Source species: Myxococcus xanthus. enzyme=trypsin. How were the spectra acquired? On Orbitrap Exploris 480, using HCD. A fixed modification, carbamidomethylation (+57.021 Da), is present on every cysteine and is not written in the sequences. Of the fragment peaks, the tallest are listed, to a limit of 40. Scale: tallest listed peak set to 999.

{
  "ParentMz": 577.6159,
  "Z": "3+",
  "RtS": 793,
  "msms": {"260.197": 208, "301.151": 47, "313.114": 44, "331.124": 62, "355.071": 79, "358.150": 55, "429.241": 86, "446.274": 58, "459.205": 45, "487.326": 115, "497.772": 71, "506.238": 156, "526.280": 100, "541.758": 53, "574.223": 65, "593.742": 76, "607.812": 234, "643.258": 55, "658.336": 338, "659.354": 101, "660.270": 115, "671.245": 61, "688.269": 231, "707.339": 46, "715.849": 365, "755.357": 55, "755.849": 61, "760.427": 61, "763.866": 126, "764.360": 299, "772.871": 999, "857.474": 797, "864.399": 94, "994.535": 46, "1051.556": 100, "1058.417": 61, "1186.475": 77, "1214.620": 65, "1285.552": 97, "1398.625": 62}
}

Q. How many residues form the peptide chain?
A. 16 residues in total.

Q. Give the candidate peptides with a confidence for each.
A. SVNDTYGHPTGDQVLK - 99%

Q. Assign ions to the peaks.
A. y2+ (260.197) | b3+ (301.151) | int NDT-H2O (313.114) | int NDT (331.124) | int YGH (358.150) | y8++ (429.241) | y4+ (487.326) | y9++ (497.772) | y10++ (526.280) | y11++ (607.812) | y12++ (658.336) | y13-NH3++ (707.339) | y13++ (715.849) | y7+ (760.427) | y14-H2O++ (763.866) | y14-NH3++ (764.360) | y14++ (772.871) | y8+ (857.474) | y9+ (994.535) | y10+ (1051.556) | y11+ (1214.620)

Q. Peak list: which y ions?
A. y2, y4, y7, y8, y9, y10, y11, y12, y13 and y14.